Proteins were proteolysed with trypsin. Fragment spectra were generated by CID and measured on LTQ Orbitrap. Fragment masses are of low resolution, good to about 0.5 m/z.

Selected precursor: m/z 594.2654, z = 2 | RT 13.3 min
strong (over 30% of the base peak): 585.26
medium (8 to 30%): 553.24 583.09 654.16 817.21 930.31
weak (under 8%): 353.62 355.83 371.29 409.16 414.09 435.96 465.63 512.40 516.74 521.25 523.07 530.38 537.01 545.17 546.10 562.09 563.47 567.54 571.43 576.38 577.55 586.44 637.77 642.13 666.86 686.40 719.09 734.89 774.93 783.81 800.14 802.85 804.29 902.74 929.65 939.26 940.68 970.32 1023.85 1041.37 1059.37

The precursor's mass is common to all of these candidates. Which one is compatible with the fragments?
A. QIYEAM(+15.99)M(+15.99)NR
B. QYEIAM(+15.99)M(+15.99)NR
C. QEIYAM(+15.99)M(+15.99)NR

C (QEIYAM(+15.99)M(+15.99)NR). b and y ions that find a matching peak: 6 for A, 5 for B and 10 for C.

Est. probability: 0.99
Fragment matches:
ion	m/z
b3+	371.29
y6++	409.16
y3+	435.96
y7++	465.63
y4+	583.09
p-H2O++	585.26
y5+	654.16
y6+	817.21
y7+	930.31
y8-H2O+	1041.37